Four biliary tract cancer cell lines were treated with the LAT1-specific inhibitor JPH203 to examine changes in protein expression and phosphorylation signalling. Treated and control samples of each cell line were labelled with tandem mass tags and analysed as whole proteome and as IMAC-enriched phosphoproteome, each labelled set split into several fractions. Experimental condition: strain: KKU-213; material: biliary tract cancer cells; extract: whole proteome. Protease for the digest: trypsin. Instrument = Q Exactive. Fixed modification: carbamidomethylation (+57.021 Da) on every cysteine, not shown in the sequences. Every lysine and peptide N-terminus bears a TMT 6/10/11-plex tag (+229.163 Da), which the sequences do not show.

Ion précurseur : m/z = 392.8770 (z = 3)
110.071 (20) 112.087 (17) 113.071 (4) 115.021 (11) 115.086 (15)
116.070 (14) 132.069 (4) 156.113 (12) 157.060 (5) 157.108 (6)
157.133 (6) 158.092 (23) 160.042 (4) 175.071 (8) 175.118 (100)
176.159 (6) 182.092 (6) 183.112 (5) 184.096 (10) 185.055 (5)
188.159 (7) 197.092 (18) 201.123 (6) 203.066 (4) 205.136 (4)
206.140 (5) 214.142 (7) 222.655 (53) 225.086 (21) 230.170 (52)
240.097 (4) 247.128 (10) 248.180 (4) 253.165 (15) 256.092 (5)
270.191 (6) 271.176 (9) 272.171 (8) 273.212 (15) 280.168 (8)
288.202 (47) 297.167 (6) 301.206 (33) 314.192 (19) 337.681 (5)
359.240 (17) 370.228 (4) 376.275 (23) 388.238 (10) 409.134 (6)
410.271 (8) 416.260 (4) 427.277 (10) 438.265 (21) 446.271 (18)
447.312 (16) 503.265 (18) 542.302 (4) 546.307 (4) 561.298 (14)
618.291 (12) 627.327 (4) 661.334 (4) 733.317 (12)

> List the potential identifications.
ASDDDLRR, probability 0.99

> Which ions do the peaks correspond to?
{"R-NH3 immonium": 112.087, "y1-H2O": 157.108, "y1-NH3": 158.092, "y1": 175.118, "y3-NH3(2+)": 214.142, "y3(2+)": 222.655, "cleaved tag": 230.170, "a1": 273.212, "y4(2+)": 280.168, "b1": 301.206, "y2-NH3": 314.192, "y5(2+)": 337.681, "b2-H2O": 370.228, "b2": 388.238, "y3-NH3": 427.277, "b3": 503.265, "y4-NH3": 542.302, "b4": 618.291, "b5": 733.317}

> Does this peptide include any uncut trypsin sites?
n = 1; after R7.

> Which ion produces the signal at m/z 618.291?
Identity of m/z 618.291: b4 - the first 4 residues (ASDD), charge 1+.

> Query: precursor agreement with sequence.
The error is -0.5 ppm relative to the theoretical m/z of 392.8772.

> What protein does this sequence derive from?
Myotubularin (MTM1, Q13496), residues 208 to 215.